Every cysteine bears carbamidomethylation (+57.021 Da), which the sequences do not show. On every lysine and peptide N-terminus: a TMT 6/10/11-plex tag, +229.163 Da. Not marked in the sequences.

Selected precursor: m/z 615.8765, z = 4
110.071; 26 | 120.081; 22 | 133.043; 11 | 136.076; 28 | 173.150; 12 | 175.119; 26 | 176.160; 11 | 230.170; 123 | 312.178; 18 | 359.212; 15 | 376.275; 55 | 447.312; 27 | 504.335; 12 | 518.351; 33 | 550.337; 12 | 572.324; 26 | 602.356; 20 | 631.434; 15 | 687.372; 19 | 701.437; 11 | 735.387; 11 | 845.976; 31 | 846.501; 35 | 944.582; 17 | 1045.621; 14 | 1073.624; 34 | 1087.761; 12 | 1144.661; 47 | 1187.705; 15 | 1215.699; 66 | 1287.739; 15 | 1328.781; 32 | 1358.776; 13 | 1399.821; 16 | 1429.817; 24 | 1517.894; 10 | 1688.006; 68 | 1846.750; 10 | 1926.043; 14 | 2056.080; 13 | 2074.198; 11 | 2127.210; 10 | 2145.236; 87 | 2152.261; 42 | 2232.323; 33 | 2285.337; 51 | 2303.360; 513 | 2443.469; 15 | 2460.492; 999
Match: EAAEKEQELLKQK
Assignment confidence: strong
Modifications: only the fixed ones; Chemical formula: C98[13C]16H194N22[15N]4O32; Explained intensity: 45%; Bonds covered: 4 of 12; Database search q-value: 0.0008; From protein: Guanylate-binding protein 6 (GBP6, Q6ZN66); Residues: 496-508; Order not shown by the fragments: A2-E8, L9-K11
Annotated peaks: p+ 2460.492, whole tag 230.170, y_1+ 376.275, b_8++ 687.372, b_1+ 359.212, y_5+ 1087.761, y_2+ 504.335, y_12+++ 701.437

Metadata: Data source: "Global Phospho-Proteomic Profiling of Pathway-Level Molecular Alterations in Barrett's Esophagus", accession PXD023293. Sample source (organism): Homo sapiens. Sample details: material: esophageal biopsy; multiplexed: Barrett's esophagus, paired adjacent normal and non-Barrett's control biopsies. The proteins had been digested by trypsin. Instrument used: Q Exactive HF-X. Peaks come from MaxQuant's processed lists, in which most multiply charged fragments are given as 1+.